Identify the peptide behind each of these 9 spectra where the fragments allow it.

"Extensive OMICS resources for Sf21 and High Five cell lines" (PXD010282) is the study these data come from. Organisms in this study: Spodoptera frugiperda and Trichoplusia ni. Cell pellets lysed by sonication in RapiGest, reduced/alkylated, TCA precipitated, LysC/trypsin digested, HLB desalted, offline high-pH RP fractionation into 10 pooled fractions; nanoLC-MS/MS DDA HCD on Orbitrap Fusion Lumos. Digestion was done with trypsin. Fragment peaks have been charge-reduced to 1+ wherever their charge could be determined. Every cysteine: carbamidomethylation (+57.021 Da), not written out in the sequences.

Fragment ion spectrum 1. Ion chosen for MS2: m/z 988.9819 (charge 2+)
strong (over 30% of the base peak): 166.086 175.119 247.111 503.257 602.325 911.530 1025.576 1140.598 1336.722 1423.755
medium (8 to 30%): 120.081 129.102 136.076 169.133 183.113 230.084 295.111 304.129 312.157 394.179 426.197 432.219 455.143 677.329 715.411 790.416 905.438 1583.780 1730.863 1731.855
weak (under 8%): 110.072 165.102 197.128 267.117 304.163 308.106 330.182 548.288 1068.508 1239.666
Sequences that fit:
#1 VM(+15.99)FCSPVDNPVLVAQER 99%
Peak labels:
ion	m/z
y1	175.119
y2	304.163
y3	432.219
y4	503.257
y5	602.325
y6	715.411
y8	911.530
y9	1025.576
y10	1140.598
y11	1239.666
y12	1336.722
y13	1423.755
y14	1583.780
y15	1730.863
b2	247.111
b3	394.179
b2-CH4SO	183.113
b3-CH4SO	330.182
internal PV-CO	169.133
internal PV	197.128
internal M(+15.99)F-CO	267.117
internal M(+15.99)F	295.111
internal FC	308.106
internal PVD	312.157
internal PVDN	426.197
internal M(+15.99)FC	455.143
imm(F)	120.081
y15 isotope	1731.855

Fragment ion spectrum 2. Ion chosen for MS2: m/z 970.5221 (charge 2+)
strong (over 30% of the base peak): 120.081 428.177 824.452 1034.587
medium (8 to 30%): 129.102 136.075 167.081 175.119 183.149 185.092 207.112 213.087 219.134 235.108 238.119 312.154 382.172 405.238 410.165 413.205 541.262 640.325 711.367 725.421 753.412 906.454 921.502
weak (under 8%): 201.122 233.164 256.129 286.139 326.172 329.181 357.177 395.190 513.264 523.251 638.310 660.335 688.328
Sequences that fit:
#1 LPDVTGGLAPLPSAGDLFSL 90%
Peak labels:
ion	m/z
y2	219.134
y9	906.454
b3	326.172
b7	640.325
b8	753.412
b9	824.452
b10	921.502
b11	1034.587
y2-H2O	201.122
a2	183.149
a8	725.421
internal PSA-H2O	238.119
internal PSA	256.129
internal GDL	286.139
internal PDV	312.154
internal TGGL	329.181
internal AGDL	357.177
internal PDVT	413.205
internal PSAGD	428.177
internal PSAGDL	541.262
imm(F)	120.081

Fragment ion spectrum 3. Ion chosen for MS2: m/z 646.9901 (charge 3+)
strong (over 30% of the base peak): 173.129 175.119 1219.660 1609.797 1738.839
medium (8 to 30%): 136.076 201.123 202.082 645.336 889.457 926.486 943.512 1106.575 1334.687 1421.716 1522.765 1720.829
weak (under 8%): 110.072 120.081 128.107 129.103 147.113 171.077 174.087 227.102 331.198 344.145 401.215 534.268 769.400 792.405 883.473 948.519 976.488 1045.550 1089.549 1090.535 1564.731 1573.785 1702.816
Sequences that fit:
#1 SIESTSDIYPVGRPFDR 99%
Peak labels:
ion	m/z
y1	175.119
y4	534.268
y8	943.512
y9	1106.575
y10	1219.660
y11	1334.687
y12	1421.716
y13	1522.765
y14	1609.797
y15	1738.839
b2	201.123
y8-NH3	926.486
y9-NH3	1089.549
y15-H2O	1720.829
a2	173.129
imm(F)	120.081
imm(Y)	136.076

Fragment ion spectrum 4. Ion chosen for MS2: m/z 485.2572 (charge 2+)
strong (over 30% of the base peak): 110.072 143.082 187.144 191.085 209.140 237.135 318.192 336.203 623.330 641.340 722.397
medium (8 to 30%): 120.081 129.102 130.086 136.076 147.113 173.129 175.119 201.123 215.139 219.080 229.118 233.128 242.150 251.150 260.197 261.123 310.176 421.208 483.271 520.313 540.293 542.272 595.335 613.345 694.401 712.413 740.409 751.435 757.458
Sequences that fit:
#1 SMSLLQYK 90%
Peak labels:
ion	m/z
y1	147.113
y2	310.176
y6	751.435
b2	219.080
y1-H2O	129.102
y1-NH3	130.086
y3-NH3	421.208
a2	191.085
imm(Y)	136.076

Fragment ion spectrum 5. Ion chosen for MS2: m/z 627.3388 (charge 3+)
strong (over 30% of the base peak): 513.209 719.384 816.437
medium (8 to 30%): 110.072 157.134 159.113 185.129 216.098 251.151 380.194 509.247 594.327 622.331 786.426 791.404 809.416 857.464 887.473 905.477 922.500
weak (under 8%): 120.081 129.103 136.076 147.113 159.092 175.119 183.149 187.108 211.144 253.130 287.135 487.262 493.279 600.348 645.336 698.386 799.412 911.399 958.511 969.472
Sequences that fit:
#1 LHELTSQLAAPPLYNGR 99%
Peak labels:
ion	m/z
y1	175.119
y4	509.247
y5	622.331
y6	719.384
y7	816.437
y8	887.473
y9	958.511
b2	251.151
b3	380.194
b4	493.279
b5	594.327
b7	809.416
b8	922.500
y7-NH3	799.412
b7-H2O	791.404
b8-NH3	905.477
internal LA-CO	157.134
internal PL-CO	183.149
internal LA	185.129
internal PL	211.144
internal SQ	216.098
imm(H)	110.072
imm(Y)	136.076

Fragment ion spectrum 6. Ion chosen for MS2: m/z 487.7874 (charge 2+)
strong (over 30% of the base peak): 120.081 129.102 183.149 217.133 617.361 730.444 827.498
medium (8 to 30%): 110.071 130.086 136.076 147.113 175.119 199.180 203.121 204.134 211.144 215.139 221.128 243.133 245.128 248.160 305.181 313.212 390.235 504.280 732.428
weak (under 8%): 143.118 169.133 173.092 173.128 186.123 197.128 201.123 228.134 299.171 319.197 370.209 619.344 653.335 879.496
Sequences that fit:
#1 FPLINAATK 99%
Peak labels:
ion	m/z
y1	147.113
y2	248.160
y3	319.197
y4	390.235
y5	504.280
y6	617.361
y7	730.444
y8	827.498
b2	245.128
y1-H2O	129.102
y1-NH3	130.086
a2	217.133
internal AT	173.092
internal PL-CO	183.149
internal PL	211.144
internal IN	228.134
internal INA	299.171
internal INAA	370.209
imm(F)	120.081

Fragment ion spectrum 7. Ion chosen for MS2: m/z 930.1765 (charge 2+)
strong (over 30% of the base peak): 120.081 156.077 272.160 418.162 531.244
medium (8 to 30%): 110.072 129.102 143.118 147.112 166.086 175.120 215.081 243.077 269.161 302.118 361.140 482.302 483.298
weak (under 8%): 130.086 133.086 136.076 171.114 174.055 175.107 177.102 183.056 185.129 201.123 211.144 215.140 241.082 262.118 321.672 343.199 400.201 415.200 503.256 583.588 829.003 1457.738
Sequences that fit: no peptide assigned

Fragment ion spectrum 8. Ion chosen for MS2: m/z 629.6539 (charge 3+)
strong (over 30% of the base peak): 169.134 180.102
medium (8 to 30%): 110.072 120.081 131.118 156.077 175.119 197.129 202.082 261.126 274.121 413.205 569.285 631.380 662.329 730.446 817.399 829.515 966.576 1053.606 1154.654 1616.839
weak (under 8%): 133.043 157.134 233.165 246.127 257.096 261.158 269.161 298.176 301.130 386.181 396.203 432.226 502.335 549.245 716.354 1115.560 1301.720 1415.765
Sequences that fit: unidentified

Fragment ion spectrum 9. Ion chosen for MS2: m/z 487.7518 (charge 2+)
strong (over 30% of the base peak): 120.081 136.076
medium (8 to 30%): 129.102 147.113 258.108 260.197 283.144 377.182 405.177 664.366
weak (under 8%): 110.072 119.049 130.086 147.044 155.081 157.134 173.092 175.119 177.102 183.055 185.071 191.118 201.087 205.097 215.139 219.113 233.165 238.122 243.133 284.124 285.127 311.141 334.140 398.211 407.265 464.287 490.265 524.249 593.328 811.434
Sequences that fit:
#1 YFAEGFIK 99%
Peak labels:
ion	m/z
y1	147.113
y2	260.197
y3	407.265
y4	464.287
y5	593.328
y6	664.366
y7	811.434
b2	311.141
y1-H2O	129.102
y1-NH3	130.086
a2	283.144
internal AE-CO	173.092
internal GF-CO	177.102
internal FA-CO	191.118
internal AE	201.087
internal GF	205.097
internal FA	219.113
internal AEG	258.108
internal EGF	334.140
internal FAEG	405.177
imm(F)	120.081
imm(Y)	136.076